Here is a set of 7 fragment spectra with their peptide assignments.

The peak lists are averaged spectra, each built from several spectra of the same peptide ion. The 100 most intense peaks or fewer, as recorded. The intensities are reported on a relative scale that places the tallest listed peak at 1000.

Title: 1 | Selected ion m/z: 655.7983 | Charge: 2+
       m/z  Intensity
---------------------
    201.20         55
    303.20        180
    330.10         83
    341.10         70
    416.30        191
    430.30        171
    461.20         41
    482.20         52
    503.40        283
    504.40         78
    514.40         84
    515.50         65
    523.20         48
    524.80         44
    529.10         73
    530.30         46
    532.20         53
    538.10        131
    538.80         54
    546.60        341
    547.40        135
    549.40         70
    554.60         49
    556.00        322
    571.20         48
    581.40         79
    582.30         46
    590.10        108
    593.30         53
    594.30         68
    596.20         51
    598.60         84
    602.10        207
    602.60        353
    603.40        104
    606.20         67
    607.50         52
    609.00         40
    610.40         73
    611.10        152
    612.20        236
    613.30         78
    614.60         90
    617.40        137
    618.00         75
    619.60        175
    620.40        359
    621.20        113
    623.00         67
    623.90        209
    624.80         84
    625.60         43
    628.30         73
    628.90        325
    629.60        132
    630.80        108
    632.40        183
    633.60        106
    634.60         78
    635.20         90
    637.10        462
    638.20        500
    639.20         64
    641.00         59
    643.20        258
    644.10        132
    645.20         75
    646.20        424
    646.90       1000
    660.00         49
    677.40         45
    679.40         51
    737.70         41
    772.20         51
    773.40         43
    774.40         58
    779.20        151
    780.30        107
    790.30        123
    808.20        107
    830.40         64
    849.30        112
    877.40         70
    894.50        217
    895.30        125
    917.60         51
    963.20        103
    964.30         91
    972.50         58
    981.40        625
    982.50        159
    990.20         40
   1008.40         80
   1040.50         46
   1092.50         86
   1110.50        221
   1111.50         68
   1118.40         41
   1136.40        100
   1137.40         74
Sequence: SLESDM[Oxidation]ESLQR 0.99
Intensity explained: 33%
Protein match: Nuclear control of ATPase protein 2 (nca2, O74963)
Protein positions: 357-367
Protein's organism: Schizosaccharomyces pombe
Identified fragments:
ion	m/z
y2	303.20
y3	416.30
y4	503.40
y5	632.40
y7	894.50
y8	981.40
y9	1110.50
y9++	556.00
b2	201.20
b3	330.10
b5	532.20
b6	679.40
b7	808.20
b9	1008.40
b10	1136.40
y9-H2O	1092.50
b7-H2O	790.30
b10-H2O	1118.40
prec-H2O++	646.90
y4 M+1	504.40
y8 M+1	982.50
y9 M+1	1111.50
b10 M+1	1137.40

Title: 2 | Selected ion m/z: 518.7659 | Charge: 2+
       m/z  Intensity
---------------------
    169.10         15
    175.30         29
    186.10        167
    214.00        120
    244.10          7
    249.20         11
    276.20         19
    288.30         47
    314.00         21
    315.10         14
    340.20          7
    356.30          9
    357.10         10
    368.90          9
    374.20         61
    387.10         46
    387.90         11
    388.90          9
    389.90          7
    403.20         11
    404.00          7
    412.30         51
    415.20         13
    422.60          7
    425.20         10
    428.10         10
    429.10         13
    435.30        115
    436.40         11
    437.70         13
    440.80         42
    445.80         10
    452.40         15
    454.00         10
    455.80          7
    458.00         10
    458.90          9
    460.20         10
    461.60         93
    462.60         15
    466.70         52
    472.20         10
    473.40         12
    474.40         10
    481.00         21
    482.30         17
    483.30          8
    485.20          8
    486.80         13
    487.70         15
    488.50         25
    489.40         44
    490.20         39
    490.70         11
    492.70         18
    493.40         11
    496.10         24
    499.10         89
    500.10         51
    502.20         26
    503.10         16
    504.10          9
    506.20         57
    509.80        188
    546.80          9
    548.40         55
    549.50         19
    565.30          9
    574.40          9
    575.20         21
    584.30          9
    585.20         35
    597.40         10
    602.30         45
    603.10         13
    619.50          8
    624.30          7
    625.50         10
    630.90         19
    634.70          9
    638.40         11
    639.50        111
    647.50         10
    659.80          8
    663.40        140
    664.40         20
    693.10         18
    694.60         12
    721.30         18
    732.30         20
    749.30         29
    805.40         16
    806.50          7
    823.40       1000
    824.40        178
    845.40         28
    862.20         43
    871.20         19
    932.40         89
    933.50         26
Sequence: NVC[Carbamidomethyl]DLFLR 0.99
Intensity explained: 60%
Protein match: Squalene synthase (erg9, P36596)
Protein positions: 337-344
Protein's organism: Schizosaccharomyces pombe
Identified fragments:
ion	m/z
y2	288.30
y3	435.30
y4	548.40
y5	663.40
y6	823.40
y6++	412.30
y7++	461.60
b2	214.00
b3	374.20
b5	602.30
b6	749.30
b5-NH3	585.20
b7-NH3	845.40
a2	186.10
prec-H2O++	509.80
y3 M+1	436.40
y4 M+1	549.50
y5 M+1	664.40
y6 M+1	824.40

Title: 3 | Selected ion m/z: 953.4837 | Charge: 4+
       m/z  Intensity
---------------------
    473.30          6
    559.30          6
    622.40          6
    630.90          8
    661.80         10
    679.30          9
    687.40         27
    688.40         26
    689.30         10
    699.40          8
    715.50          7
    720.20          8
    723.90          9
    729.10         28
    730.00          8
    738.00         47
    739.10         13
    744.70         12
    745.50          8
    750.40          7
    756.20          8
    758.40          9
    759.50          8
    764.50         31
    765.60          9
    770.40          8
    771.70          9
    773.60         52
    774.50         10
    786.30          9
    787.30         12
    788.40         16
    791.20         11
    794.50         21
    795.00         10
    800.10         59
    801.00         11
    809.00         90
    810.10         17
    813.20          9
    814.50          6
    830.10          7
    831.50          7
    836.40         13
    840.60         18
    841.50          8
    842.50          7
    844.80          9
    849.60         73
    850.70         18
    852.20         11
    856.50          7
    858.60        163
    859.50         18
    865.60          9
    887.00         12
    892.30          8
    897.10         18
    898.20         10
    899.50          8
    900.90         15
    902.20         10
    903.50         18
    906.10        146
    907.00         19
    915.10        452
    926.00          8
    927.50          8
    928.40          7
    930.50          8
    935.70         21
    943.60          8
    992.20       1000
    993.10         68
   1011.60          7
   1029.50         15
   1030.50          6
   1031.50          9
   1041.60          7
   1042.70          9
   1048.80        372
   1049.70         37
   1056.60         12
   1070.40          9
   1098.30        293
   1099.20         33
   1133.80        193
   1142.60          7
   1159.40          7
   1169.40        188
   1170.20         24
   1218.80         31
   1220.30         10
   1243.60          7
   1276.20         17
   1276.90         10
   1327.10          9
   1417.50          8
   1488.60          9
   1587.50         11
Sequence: KGDATDVSGAEQTDVAAVLPITQEAVEEAKPITEEAK 0.90
Intensity explained: 74%
Protein match: Large ribosomal subunit protein eL13 (rpl13, O74175)
Protein positions: 135-171
Protein's organism: Schizosaccharomyces pombe
Identified fragments:
ion	m/z
y18++	992.20
y19++	1048.80
y20++	1098.30
y21++	1133.80
y22++	1169.40
y23++	1218.80
b7	687.40
b15++	738.00
b16++	773.60
b17++	809.00
b18++	858.60
b19++	915.10
b18-H2O++	849.60
b19-H2O++	906.10

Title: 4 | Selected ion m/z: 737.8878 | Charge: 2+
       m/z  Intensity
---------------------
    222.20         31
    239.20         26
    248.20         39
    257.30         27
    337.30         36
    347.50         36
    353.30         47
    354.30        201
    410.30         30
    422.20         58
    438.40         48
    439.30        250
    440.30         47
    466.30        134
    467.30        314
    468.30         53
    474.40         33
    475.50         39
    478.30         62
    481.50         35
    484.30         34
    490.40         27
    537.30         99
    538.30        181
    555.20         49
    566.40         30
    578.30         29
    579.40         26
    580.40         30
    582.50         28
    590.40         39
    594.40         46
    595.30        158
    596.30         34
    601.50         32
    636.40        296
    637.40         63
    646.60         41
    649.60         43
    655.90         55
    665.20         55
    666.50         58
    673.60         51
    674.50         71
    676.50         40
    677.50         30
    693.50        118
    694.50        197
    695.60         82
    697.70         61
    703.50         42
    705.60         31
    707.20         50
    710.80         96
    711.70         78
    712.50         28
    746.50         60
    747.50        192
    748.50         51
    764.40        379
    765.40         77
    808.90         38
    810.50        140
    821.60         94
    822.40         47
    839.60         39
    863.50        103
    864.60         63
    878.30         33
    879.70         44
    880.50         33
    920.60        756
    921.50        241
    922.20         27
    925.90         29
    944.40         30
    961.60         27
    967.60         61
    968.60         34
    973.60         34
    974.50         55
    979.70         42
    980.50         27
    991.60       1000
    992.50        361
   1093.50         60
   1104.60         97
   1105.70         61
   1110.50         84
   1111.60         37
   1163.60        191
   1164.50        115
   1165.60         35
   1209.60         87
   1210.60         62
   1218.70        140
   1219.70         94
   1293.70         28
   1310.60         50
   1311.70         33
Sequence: QQNIAGVQGTMVTK 0.99
Intensity explained: 65%
Protein match: Ubiquitin fusion degradation protein 1 (ufd1, O42915)
Protein positions: 221-234
Protein's organism: Schizosaccharomyces pombe
Identified fragments:
ion	m/z
y2	248.20
y4	478.30
y5	579.40
y6	636.40
y7	764.40
y8	863.50
y9	920.60
y10	991.60
y11	1104.60
y12	1218.70
b2	257.30
b4	484.30
b8	839.60
y7-H2O	746.50
y7-NH3	747.50
y10-H2O	973.60
y10-NH3	974.50
b2-H2O	239.20
b3-NH3	354.30
b4-H2O	466.30
b4-NH3	467.30
b5-H2O	537.30
b5-NH3	538.30
b6-H2O	594.40
b6-NH3	595.30
b7-H2O	693.50
b8-H2O	821.60
b11-H2O	1110.50
b12-H2O	1209.60
b13-H2O	1310.60
b4-NH3 M+1	468.30
b6-NH3 M+1	596.30
y6 M+1	637.40
y7-NH3 M+1	748.50
y7 M+1	765.40
y8 M+1	864.60
y9 M+1	921.50
y10 M+1	992.50
y11 M+1	1105.70
y12 M+1	1219.70

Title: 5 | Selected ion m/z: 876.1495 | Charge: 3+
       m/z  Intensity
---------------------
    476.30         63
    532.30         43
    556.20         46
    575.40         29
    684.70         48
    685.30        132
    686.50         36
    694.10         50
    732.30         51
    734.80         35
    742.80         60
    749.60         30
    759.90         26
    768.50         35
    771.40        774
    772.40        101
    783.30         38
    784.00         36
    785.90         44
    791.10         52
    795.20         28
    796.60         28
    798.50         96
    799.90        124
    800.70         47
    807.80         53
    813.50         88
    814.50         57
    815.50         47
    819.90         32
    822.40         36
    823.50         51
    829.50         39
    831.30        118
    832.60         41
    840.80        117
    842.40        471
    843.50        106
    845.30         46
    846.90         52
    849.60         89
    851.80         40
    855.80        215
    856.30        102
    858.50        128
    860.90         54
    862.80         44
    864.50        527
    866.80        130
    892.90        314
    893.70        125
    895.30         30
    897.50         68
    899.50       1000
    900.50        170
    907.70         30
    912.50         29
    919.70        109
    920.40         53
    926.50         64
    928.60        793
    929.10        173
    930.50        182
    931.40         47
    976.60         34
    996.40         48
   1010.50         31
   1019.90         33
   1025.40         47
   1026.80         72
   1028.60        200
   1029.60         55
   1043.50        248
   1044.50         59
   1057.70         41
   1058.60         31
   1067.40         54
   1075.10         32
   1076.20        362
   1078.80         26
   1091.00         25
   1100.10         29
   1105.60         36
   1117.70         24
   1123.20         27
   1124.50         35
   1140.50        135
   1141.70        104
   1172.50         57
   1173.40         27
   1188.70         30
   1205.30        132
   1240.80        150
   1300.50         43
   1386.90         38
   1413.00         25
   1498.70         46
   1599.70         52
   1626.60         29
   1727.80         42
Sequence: LNVTKPVGYDTVVVIEGAPVVEEAK 0.99
Intensity explained: 57%
Protein match: Eukaryotic translation initiation factor 3 subunit B (SPAC25G10.08, Q10425)
Protein positions: 29-53
Protein's organism: Schizosaccharomyces pombe
Identified fragments:
ion	m/z
y4	476.30
y5	575.40
y7	771.40
y8	842.40
y9	899.50
y10	1028.60
y21++	1100.10
b11	1188.70
b13	1386.90
b13++	694.10
b15++	799.90
b16++	864.50
b17++	892.90
b18++	928.60
b21++	1076.20
b22++	1140.50
b23++	1205.30
y10-H2O	1010.50
b18-H2O++	919.70
b13-H2O++ or b13-NH3++	685.30
b24++ or y12	1240.80
y7 M+1	772.40
y8 M+1	843.50
y9 M+1	900.50
y10 M+1	1029.60

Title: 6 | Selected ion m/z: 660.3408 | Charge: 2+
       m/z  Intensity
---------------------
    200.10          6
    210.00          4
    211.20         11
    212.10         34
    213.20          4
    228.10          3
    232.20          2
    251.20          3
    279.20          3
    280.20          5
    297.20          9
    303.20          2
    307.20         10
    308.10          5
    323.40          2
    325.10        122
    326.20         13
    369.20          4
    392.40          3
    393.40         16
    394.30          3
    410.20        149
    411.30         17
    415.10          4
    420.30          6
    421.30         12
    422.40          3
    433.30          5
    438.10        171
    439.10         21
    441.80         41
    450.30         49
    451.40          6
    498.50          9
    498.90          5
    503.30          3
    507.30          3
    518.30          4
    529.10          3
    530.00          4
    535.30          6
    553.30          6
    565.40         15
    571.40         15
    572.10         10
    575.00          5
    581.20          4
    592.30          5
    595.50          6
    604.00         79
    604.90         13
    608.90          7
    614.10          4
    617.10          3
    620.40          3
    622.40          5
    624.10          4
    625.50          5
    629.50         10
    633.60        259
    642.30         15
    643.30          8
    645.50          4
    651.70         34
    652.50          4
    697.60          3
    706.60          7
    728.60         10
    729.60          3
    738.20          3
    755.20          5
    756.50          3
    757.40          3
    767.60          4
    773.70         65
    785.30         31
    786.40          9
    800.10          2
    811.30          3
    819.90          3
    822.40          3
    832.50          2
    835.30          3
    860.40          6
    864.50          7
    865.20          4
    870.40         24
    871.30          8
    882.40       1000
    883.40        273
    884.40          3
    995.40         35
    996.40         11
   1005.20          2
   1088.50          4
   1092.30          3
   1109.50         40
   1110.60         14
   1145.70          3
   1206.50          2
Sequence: LPNIPGYDFAGR 0.99
Intensity explained: 72%
Protein match: Zinc-type alcohol dehydrogenase-like protein C16A3.02c (SPBC16A3.02c, O42909)
Protein positions: 76-87
Protein's organism: Schizosaccharomyces pombe
Identified fragments:
ion	m/z
y4	450.30
y7	785.30
y8	882.40
y8++	441.80
y9	995.40
y10	1109.50
y11++	604.00
b3	325.10
b4	438.10
b8	870.40
a4	410.20
b4 M+1	439.10
y4 M+1	451.40
y7 M+1	786.40
b8 M+1	871.30
y8 M+1	883.40
y9 M+1	996.40
y10 M+1	1110.60

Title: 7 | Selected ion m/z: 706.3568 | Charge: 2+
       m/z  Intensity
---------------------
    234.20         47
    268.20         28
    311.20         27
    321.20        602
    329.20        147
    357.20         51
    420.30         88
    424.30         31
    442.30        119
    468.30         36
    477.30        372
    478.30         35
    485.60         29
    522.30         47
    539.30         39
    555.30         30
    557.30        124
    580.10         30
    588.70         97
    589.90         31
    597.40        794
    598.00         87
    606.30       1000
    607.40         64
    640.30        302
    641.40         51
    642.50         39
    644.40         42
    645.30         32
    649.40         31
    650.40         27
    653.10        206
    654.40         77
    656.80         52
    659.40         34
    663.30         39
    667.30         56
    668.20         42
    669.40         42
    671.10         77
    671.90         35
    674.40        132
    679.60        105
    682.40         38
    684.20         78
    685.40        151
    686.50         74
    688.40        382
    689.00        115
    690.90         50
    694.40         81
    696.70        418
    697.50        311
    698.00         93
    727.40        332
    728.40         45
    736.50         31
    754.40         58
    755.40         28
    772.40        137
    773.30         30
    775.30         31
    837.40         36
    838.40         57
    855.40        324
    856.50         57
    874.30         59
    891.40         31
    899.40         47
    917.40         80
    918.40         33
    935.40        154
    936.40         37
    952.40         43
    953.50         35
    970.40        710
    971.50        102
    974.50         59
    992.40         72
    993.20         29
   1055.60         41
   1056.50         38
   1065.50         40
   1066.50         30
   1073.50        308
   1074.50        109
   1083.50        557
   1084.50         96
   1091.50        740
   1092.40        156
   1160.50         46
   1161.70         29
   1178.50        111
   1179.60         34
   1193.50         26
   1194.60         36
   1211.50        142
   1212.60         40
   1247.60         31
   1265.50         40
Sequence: SIQLDQSYGVSSK 0.99
Intensity explained: 64%
Protein match: Protein vip1 (vip1, P87216)
Protein positions: 122-134
Protein's organism: Schizosaccharomyces pombe
Identified fragments:
ion	m/z
y2	234.20
y3	321.20
y4	420.30
y5	477.30
y6	640.30
y7	727.40
y8	855.40
y9	970.40
y10	1083.50
y11	1211.50
y11++	606.30
b3	329.20
b4	442.30
b5	557.30
b6	685.40
b7	772.40
b8	935.40
b9	992.40
b10	1091.50
b11	1178.50
y8-H2O	837.40
y8-NH3	838.40
y9-H2O	952.40
y10-H2O	1065.50
y11-H2O	1193.50
y11-NH3	1194.60
b3-H2O	311.20
b4-H2O	424.30
b5-H2O	539.30
b6-H2O	667.30
b7-H2O	754.40
b8-H2O	917.40
b9-H2O	974.50
b10-H2O	1073.50
b11-H2O	1160.50
b12-H2O	1247.60
y5 M+1	478.30
y6 M+1	641.40
b6 M+1	686.50
y7 M+1	728.40
b7 M+1	773.30
y8 M+1	856.50
b8 M+1	936.40
y9 M+1	971.50
y10 M+1	1084.50
b10 M+1	1092.40
b11-H2O M+1	1161.70
b11 M+1	1179.60
y11 M+1	1212.60

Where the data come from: Source organism: Schizosaccharomyces pombe. Fragmented using CID. Expect fragment mass errors of up to 0.5 m/z.